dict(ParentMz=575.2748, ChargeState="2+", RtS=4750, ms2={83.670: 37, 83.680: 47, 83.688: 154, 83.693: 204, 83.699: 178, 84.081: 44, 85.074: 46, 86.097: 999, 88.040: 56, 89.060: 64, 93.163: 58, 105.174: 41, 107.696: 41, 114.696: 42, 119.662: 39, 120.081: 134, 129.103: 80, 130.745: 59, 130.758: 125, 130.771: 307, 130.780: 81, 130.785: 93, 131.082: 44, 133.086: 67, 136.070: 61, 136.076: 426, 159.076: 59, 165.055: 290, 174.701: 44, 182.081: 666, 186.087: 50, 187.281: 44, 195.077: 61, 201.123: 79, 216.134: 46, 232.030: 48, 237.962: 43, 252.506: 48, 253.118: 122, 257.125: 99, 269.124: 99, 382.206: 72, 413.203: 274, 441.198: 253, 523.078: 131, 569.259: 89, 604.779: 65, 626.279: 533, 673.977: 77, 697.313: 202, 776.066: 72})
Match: [Gln->pyro-Glu]-QTDIQGALSAY (99%)
Modified residues: cyclisation to pyroglutamate on the N-terminus | Molecular formula: C50H76N12O19 | Precursor error: +0.1 ppm | Intensity explained: 57% | Protein match: RNA polymerase-associated protein CTR9 homolog (CTR9, Q6PD62) | Organism: Homo sapiens | Precursor neutral mass: 1148.535 Da
Identified fragments:
  86.10 Imm-L/I
  88.04 Imm-D
  131.08 int. SA-CO
  136.08 Imm-Y
  159.08 int. SA
  182.08 y1
  186.09 int. QG
  195.08 b2-H2O
  201.12 int. LS
  253.12 y2
  257.13 int. QGA
  413.20 a4
  441.20 b4
  569.26 b5
  626.28 b6
  697.31 b7

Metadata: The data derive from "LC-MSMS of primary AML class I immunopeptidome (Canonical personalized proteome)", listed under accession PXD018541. The sample was taken from Homo sapiens. Sample conditions: material: leukemic blasts; clinical group: acute myeloid leukemia; extract: MHC class I peptides. The analysis was done without digesting the sample with a protease. Analysis was carried out on Q Exactive HF.